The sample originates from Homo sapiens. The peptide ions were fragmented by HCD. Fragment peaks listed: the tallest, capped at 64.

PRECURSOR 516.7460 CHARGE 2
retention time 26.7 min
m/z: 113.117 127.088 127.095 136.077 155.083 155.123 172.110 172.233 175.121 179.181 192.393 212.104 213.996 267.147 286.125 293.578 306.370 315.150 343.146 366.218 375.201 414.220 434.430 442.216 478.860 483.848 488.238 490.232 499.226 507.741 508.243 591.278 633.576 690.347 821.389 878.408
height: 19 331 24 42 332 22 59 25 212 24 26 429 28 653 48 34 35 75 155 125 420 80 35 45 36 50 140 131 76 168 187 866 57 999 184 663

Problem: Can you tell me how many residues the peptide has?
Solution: Peptide length = 10 residues.

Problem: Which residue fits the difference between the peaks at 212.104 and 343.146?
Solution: The match is methionine (M): gap 131.042, residue mass 131.040.

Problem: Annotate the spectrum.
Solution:
y1 +R	175.121
y3 +AE	375.201
y4 +D	490.232
y5 +T	591.278
y6 +V	690.347
y7 +M	821.389
y8 +G	878.408
y9 2+ +P	488.238
b2 +GP	155.083
b3 +G	212.104
b4 +M	343.146
b5 +V	442.216
a2	127.088
a4	315.150
a5	414.220
parent-H2O 2+	507.741
PGM internal	286.125
parent-H2O 2+ iso1	508.243

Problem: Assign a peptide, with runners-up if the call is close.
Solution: GPGMVTDAER - 0.99

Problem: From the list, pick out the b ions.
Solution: b2, b3, b4 and b5.

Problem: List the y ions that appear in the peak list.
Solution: y1, y3, y4, y5, y6, y7, y8 and y9.